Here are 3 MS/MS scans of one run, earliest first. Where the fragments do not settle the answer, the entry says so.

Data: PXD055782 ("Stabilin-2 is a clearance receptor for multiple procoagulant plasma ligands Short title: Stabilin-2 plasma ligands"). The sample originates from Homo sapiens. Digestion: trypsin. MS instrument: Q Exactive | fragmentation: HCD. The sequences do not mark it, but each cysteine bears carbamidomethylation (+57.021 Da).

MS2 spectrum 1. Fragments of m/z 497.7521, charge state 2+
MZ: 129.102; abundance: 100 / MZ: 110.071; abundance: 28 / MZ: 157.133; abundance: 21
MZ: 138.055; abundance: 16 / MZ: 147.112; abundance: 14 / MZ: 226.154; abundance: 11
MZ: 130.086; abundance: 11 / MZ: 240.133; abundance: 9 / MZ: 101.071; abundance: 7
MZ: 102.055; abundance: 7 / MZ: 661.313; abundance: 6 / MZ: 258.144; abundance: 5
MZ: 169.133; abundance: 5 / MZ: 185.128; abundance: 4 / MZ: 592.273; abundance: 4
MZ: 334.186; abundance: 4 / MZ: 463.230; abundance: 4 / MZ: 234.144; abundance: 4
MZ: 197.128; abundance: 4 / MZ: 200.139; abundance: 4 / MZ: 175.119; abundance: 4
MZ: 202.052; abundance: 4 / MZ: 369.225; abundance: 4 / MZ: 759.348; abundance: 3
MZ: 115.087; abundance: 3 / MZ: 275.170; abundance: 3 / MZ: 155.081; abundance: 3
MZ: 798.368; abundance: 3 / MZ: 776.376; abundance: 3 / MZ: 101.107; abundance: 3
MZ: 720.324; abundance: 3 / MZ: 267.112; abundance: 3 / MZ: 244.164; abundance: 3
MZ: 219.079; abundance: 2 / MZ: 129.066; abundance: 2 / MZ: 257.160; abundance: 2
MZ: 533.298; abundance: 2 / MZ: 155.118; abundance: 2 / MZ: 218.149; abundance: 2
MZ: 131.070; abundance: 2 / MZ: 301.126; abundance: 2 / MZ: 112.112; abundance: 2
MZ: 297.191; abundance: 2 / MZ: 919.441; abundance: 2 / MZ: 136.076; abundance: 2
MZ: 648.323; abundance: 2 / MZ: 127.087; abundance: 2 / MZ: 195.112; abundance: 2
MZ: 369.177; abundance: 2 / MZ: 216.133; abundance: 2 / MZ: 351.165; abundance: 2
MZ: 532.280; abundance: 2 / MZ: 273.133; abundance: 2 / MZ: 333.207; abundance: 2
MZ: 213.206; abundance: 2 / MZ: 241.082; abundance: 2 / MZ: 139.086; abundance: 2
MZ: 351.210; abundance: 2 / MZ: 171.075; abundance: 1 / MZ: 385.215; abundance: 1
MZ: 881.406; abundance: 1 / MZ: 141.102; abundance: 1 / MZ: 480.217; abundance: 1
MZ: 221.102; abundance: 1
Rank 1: (+26)-LGHEEQQK - leaning, 80%; alternatively anything else - doubtful, 20%
Precursor neutral mass: 993.490 Da
Assigned peaks: y1 +K 147.11, y2 +Q 275.17, y5 +EEQ 661.31, y6 +H 798.37, b2 +(+26)-LG 197.13, b3 +H 334.19, b4 +E 463.23, b5 +E 592.27, b6 +Q 720.32, y1-H2O 129.10, y1-NH3 130.09, y2-H2O 257.16, y2-NH3 258.14, y3-H2O 385.22, a1 112.11, a2 169.13, immonium Q 101.07, immonium K 101.11, immonium E 102.06, immonium H 110.07

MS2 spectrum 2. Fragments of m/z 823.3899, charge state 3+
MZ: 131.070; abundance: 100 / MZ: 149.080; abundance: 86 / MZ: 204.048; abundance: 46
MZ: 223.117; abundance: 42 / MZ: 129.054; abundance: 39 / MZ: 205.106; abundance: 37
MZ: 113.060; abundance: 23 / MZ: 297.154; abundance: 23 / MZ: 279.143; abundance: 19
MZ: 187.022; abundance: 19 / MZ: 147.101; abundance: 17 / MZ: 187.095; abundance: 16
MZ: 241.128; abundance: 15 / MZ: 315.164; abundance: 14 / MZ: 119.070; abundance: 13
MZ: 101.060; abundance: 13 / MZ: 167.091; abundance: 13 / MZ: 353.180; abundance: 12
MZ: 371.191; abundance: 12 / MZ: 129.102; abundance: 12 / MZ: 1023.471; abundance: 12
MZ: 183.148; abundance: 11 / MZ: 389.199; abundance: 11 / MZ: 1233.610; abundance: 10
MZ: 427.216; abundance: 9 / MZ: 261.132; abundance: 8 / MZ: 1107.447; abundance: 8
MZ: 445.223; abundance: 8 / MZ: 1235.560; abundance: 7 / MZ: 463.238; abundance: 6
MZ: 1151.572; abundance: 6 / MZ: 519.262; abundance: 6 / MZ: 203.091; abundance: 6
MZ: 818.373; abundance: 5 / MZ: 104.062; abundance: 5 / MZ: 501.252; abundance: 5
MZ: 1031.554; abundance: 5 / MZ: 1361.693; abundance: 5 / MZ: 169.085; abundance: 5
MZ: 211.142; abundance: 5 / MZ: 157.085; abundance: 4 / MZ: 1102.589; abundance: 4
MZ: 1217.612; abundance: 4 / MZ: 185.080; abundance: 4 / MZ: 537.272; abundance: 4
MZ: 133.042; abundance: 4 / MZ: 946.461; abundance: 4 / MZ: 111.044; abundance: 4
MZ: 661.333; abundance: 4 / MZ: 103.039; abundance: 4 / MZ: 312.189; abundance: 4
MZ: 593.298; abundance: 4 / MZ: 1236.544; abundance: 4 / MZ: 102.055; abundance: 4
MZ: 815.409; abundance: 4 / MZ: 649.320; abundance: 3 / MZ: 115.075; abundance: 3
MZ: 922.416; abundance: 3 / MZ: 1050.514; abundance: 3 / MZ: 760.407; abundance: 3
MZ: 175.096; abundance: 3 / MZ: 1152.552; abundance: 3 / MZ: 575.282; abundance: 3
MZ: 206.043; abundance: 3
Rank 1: KGFRGN(deam)GIDCEPITSCLEQTGK - doubtful, 30%; alternatively anything else - leaning, 70%
Precursor neutral mass: 2467.148 Da
Assigned peaks: y8 922.42, y9 +T 1023.47, y11 +PI 1233.61, b6 661.33, b9 +GID 946.46, b11 +CE 1235.56, y1-H2O 129.10, y7-NH3 818.37, immonium E 102.06, immonium C(cam) 133.04

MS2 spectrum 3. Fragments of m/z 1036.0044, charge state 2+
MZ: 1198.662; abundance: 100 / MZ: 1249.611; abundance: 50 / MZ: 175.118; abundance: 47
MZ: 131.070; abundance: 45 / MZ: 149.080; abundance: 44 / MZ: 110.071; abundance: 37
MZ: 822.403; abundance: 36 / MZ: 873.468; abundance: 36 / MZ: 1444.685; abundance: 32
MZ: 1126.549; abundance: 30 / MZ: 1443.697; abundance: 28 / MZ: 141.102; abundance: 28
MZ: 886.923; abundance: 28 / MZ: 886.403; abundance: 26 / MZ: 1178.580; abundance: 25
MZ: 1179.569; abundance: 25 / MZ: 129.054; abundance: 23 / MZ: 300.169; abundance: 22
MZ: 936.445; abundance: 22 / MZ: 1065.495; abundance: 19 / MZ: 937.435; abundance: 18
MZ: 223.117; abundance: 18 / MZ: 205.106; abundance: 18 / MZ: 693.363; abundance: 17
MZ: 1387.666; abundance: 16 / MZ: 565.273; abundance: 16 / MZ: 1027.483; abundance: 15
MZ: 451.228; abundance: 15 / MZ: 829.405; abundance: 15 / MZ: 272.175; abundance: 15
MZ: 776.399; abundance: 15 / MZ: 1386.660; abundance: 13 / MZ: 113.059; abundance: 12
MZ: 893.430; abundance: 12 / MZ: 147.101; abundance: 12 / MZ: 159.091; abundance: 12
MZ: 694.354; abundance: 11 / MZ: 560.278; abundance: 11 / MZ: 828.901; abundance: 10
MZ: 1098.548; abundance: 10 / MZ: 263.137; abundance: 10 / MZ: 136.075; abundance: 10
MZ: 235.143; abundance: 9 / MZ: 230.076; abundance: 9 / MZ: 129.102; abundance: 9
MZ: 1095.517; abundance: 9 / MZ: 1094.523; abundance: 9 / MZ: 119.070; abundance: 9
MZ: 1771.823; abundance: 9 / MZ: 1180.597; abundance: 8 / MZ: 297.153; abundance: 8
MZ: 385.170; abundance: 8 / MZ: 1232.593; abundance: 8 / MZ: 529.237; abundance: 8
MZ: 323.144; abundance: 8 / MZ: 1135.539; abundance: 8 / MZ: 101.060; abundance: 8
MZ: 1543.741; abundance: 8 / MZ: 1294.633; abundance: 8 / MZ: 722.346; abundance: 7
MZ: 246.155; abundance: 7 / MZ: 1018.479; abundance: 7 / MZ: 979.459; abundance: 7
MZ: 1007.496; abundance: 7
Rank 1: LWN(deam)NVGHALENEKNFER - leaning, 80%; alternatively LWNN(deam)VGHALENEKNFER - doubtful, 15%
These differ only in where the modification sits.
Precursor neutral mass: 2069.994 Da
Assigned peaks for the leading candidate: y1 +R 175.12, y3 +FE 451.23, y4 +N 565.27, y5 +K 693.36, y7 +NE 936.45, y8 +E 1065.50, y9 +L 1178.58, y11 +HA 1386.66, y12 +G 1443.70, y12++ 722.35, y14++ +NV 828.90, y15 +N(deam) 1771.82, y16++ +W 979.46, b2 +LW 300.17, b4 +N(deam)N 529.24, b7 +VGH 822.40, b8 +A 893.43, b10 +LE 1135.54, b11 +N 1249.61, b11-NH3 1232.59, a2 272.18, precursor-NH3++ 1027.48, immonium H 110.07, immonium W 159.09, y14++ isotope 829.41, y11 isotope 1387.67